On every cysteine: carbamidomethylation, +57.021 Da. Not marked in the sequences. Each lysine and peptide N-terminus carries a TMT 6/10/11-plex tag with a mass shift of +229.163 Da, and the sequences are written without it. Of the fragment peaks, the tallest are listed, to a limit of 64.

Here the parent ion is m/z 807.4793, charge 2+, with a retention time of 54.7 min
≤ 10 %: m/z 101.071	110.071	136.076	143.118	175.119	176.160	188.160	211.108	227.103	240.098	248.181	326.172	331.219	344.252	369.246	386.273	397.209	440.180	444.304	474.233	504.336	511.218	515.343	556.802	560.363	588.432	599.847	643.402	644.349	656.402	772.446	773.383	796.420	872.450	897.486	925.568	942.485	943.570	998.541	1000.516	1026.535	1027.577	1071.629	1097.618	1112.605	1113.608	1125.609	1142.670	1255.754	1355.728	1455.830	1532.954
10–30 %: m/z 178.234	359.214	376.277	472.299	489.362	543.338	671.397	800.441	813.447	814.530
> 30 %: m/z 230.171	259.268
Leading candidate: ELAQEPEVLK
Estimated confidence: 99%
Modified residues: only the fixed ones; Calculated mass: 1612.9442 Da; Bond coverage: 9 of 9; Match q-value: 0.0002; Organism: Bacillus subtilis; Order not fixed by the main ion series: none
Peak annotations: 230.171 (whole tag) | 814.530 (y5) | 359.214 (b1) | 800.441 (b5) | 376.277 (y1) | 543.338 (b3) | 472.299 (b2) | 671.397 (b4) | 489.362 (y2) | 331.219 (a1) | 772.446 (a5) | 588.432 (y3) | 643.402 (a4) | 1026.535 (b7) | 326.172 (PEV internal) | 444.304 (a2) | 227.103 (EP internal) | 1142.670 (y8) | 925.568 (y6-H2O) | 1125.609 (b8) | 943.570 (y6) | 1255.754 (y9) | 101.071 (imm. Q) | 515.343 (a3) | 1071.629 (y7) | 998.541 (a7) | 897.486 (b6) | 1097.618 (a8)

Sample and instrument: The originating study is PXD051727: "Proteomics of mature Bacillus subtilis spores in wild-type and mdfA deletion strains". The sample comes from Bacillus subtilis PY79. Conditions of this sample: strain: PY79; material: mature spores; extract: high pH reversed-phase peptide fraction; fraction: 1. Digestion enzyme: trypsin. The instrument was Orbitrap Fusion.